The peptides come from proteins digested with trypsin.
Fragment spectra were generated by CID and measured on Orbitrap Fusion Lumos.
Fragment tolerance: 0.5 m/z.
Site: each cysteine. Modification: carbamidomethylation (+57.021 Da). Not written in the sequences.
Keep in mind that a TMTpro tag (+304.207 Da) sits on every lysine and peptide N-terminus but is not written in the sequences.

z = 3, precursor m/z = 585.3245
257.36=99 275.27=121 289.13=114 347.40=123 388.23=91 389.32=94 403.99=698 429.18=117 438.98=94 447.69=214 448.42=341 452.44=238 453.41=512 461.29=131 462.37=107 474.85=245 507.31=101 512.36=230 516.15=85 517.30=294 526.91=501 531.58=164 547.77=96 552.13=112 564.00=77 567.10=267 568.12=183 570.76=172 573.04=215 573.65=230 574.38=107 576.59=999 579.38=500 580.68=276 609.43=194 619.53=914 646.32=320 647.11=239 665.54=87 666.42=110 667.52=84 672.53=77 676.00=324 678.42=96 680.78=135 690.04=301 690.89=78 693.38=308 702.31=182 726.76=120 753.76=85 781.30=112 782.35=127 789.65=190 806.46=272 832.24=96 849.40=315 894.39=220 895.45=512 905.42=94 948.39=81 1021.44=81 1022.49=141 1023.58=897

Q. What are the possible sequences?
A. QFILVM[Oxidation]NALDNR, very high

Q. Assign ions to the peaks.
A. y2 289.13 | y3 or b4 2+ 403.99 | b5 2+ 453.41 | y8 2+ 474.85 | y4 517.30 | b6 2+ 526.91 | y9 2+ 531.58 | precursor-H2O 3+ 579.38 | b8 2+ 619.53 | b9 2+ 676.00 | b3 693.38 | y6 702.31 | b4 806.46 | y7 849.40 | y8 948.39

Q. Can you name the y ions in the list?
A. y2, y4, y6, y7, y8 and y9.

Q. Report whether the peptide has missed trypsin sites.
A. Missed sites: 0.

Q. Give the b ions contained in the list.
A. b3, b4, b5, b6, b8 and b9.